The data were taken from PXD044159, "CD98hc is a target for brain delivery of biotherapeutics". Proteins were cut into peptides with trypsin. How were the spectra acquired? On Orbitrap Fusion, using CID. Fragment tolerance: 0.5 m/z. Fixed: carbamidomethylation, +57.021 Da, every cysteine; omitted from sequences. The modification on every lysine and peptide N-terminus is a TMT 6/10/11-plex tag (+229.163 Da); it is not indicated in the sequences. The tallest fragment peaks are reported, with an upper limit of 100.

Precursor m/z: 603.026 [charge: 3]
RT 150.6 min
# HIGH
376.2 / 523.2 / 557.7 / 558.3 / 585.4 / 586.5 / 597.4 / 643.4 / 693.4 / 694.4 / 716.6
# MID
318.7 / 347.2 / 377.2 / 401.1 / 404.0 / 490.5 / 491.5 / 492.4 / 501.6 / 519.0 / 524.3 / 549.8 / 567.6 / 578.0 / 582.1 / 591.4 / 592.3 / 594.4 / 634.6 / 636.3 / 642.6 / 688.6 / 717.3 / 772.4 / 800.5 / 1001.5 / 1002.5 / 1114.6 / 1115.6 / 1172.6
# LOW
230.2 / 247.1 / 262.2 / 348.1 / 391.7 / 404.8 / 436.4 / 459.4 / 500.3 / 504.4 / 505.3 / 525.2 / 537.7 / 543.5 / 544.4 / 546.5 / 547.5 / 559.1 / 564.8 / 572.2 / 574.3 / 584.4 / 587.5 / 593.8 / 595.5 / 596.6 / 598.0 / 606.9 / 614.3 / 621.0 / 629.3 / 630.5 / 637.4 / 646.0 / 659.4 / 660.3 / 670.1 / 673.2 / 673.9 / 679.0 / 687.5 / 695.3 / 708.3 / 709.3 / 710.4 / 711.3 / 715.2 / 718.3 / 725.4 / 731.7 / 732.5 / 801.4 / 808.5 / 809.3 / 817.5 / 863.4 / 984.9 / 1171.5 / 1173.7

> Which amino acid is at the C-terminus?
Lysine, symbol K.

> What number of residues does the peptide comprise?
It contains 12 residues.

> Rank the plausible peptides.
GWLTISNIGIM[Oxidation]K [confident]

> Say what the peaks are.
318.7 y3++
347.2 y4++
376.2 y1
377.2 y1 iso1
404.0 y5++
492.4 b7-H2O++
501.6 b7++
504.4 y7++
505.3 y2-H2O
523.2 y2
524.3 y2 iso1
557.7 b8++
597.4 prec-H2O+++
636.3 y3
687.5 b4
693.4 y4
694.4 y4 iso1
716.6 b11++
800.5 b5
1001.5 b7
1114.6 b8
1171.5 b9

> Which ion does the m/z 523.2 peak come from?
Assignment for m/z 523.2: y2, i.e. the last 2 residues (MK), charge 1+.

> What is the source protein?
Dynamin-3 (DNM3, Q9UQ16), residues 530 to 541.